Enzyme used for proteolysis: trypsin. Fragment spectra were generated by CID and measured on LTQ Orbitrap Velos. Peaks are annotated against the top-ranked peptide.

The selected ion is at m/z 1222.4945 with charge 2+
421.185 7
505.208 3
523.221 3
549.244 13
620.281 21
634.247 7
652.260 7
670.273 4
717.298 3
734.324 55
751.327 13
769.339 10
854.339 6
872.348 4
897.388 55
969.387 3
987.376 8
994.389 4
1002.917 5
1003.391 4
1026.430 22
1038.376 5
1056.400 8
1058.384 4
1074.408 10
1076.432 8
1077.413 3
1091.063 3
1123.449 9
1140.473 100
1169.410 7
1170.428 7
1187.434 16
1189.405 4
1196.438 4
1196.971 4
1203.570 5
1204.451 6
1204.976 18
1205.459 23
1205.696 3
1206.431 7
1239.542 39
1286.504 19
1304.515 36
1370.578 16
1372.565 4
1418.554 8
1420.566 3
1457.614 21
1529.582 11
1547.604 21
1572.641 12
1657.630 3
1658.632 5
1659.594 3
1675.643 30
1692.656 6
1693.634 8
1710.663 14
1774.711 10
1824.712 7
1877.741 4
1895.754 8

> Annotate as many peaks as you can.
421.185 is y3; 523.221 is b4-H2O; 549.244 is y4; 620.281 is y5; 652.260 is b5-H2O; 670.273 is b5; 717.298 is y6-NH3; 734.324 is y6; 751.327 is b6-H2O; 769.339 is b6; 854.339 is b7-H2O; 872.348 is b7; 897.388 is y7; 987.376 is b8; 994.389 is y17-NH3++; 1026.430 is y8; 1056.400 is b9-H2O; 1074.408 is b9; 1076.432 is y18++; 1123.449 is y9-NH3; 1140.473 is y9; 1187.434 is b10-H2O; 1239.542 is y10; 1286.504 is b11-H2O; 1304.515 is b11; 1370.578 is y11; 1418.554 is b12; 1457.614 is y12; 1529.582 is b13-H2O; 1547.604 is b13; 1572.641 is y13; 1657.630 is y14-H2O; 1658.632 is y14-NH3; 1675.643 is y14; 1692.656 is b14-H2O; 1693.634 is b14-NH3; 1710.663 is b14; 1774.711 is y15; 1824.712 is b15; 1877.741 is b16-H2O; 1895.754 is b16

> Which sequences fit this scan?
EYFTEVCDSMVNEYNAQDMR (confidence 0.99)

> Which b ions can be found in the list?
b5, b6, b7, b8, b9, b11, b12, b13, b14, b15 and b16.